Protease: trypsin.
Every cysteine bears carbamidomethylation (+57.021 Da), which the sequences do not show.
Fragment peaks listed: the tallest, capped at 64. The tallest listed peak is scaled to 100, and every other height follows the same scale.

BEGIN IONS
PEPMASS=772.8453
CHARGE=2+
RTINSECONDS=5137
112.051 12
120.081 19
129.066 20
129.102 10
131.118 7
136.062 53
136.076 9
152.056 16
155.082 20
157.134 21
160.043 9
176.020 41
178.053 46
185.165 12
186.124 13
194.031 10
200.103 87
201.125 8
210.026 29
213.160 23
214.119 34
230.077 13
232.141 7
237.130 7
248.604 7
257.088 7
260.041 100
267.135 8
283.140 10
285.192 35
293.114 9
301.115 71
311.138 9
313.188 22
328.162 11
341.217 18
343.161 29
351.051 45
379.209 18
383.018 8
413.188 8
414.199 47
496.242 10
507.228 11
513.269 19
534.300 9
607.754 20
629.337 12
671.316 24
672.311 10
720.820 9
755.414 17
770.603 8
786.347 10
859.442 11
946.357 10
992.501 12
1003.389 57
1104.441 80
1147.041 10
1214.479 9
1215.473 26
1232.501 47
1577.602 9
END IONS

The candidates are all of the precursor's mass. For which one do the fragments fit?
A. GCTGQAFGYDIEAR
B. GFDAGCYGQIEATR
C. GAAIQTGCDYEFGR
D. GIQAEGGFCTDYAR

C, i.e. GAAIQTGCDYEFGR.

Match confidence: near certain, 99%
Interpreted peaks:
| m/z | ion |
|---|---|
| 120.08 | Imm-F |
| 129.07 | b2 |
| 136.08 | Imm-Y |
| 200.10 | b3 |
| 232.14 | y2 |
| 285.19 | a4 |
| 313.19 | b4 |
| 379.21 | y3 |
| 607.75 | y10-H2O^2+ |
| 671.32 | y5 |
| 786.35 | y6 |
| 1003.39 | y8 |
| 1104.44 | y9 |
| 1215.47 | y10-NH3 |
| 1232.50 | y10 |